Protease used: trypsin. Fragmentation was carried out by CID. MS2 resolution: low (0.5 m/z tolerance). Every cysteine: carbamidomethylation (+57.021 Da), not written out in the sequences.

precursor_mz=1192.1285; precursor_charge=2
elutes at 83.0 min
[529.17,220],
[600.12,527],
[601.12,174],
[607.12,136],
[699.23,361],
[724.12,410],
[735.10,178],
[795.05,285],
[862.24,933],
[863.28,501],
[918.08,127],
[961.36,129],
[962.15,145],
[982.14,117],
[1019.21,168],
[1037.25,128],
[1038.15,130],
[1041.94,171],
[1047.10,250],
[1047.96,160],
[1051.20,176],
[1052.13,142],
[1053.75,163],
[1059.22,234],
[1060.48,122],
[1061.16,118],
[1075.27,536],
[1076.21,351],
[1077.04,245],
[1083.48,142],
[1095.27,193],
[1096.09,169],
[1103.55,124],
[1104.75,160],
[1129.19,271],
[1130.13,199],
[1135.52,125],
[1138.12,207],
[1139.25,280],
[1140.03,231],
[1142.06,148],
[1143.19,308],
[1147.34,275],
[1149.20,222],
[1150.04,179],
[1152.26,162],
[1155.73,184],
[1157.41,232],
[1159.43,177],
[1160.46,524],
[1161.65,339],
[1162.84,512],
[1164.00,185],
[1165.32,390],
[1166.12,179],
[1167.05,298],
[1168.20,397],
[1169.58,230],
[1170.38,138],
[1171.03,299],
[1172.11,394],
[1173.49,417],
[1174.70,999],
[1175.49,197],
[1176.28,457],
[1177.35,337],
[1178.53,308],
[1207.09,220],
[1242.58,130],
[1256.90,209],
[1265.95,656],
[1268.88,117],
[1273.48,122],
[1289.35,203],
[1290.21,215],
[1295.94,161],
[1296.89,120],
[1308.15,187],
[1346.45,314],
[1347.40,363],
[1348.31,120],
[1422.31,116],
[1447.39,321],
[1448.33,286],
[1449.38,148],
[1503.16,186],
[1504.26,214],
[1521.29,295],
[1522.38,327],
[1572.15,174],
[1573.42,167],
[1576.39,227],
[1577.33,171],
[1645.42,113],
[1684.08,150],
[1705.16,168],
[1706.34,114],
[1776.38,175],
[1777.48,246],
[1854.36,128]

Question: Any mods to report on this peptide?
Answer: No.

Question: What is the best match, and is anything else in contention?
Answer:
#1 TYTQIAEETGLTNVYVAQLLR	0.99

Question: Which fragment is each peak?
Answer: 529.17 -> y4 | 600.12 -> y5 | 699.23 -> y6 | 862.24 -> y7 | 961.36 -> y8 | 1075.27 -> y9 | 1176.28 -> y10 | 1289.35 -> y11 | 1346.45 -> y12 | 1447.39 -> y13 | 724.12 -> y13++ | 1576.39 -> y14 | 607.12 -> b5 | 1037.25 -> b9 | 1308.15 -> b12 | 1422.31 -> b13 | 1521.29 -> b14 | 918.08 -> b8-H2O | 1019.21 -> b9-H2O | 601.12 -> y5 isotope | 863.28 -> y7 isotope | 1076.21 -> y9 isotope | 1177.35 -> y10 isotope | 1448.33 -> y13 isotope | 1522.38 -> b14 isotope | 1577.33 -> y14 isotope

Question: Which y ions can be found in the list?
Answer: y4, y5, y6, y7, y8, y9, y10, y11, y12, y13 and y14.

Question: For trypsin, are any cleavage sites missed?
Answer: No missed cleavages.

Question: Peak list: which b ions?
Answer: b5, b9, b12, b13 and b14.